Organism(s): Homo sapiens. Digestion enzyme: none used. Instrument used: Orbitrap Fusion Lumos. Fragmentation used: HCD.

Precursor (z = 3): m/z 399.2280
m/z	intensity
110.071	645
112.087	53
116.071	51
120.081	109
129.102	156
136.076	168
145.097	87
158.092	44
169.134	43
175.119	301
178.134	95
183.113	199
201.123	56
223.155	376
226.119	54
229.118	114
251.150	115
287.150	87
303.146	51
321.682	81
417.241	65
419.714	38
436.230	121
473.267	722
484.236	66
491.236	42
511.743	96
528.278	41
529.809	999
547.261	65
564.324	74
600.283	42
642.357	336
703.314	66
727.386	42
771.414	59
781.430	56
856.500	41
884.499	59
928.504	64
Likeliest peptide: HIFRPQIER [99%]
Modifications: none
Elemental formula: C54H86N18O13
Precursor error: -0.0 ppm
Explained intensity: 68%
Organism: Homo sapiens
Observed mass: 1194.662 Da
Order taken from the database: F3-R4, P5-Q6, I7-E8
Ion assignments:
mz,ion
110.07,imm H
112.09,imm R-NH3
120.08,imm F
158.09,y1-NH3
175.12,y1
223.16,a2
226.12,int. PQ
251.15,b2
321.68,y5++
417.24,y3
473.27,y7++
528.28,y4-NH3
529.81,y8++
642.36,y5
781.43,y6-NH3
928.50,y7-NH3